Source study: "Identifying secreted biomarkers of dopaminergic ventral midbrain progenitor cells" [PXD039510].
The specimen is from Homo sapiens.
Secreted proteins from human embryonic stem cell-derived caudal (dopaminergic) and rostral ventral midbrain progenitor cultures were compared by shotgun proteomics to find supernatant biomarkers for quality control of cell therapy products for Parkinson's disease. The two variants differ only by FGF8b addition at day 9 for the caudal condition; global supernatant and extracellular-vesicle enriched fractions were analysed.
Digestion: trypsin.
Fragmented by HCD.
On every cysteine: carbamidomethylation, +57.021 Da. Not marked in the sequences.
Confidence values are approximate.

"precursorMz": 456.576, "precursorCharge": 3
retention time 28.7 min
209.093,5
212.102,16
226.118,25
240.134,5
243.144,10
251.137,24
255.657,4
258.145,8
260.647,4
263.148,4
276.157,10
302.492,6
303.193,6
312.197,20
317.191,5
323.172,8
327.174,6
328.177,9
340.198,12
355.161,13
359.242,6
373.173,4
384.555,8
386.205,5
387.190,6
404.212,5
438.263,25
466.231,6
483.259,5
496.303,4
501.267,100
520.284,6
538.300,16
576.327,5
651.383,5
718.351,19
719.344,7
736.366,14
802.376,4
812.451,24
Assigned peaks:
| m/z | ion |
|---|---|
| 276.16 | y2 +EK |
| 404.21 | y3 +Q |
| 501.27 | y4 +P |
| 251.14 | y4++ |
| 812.45 | y7 +PTI |
| 576.33 | y10++ +PNK |
| 384.56 | y10+++ |
| 258.15 | y2-H2O |
| 386.21 | y3-H2O |
| 387.19 | y3-NH3 |
| 483.26 | y4-H2O |
| 736.37 | b7-H2O |
| 212.10 | int(PN) |
| 226.12 | int(PQ) |
| 243.14 | int(NK) |
| 340.20 | int(PNK) |
| 355.16 | int(PQE) |
| 538.30 | int(PNKPT) |
| 651.38 | int(PNKPTI) |
Call: ESPNKPTIPQEK
Assignment confidence: 0.90
Close rivals: n/a
Theoretical neutral mass: 1366.7092 Da
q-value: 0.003
Protein match: Spondin-1 (SPON1, Q9HCB6)
Residues: 364-375
Protein's organism: Homo sapiens
Peptide ends: one end was not made by the enzyme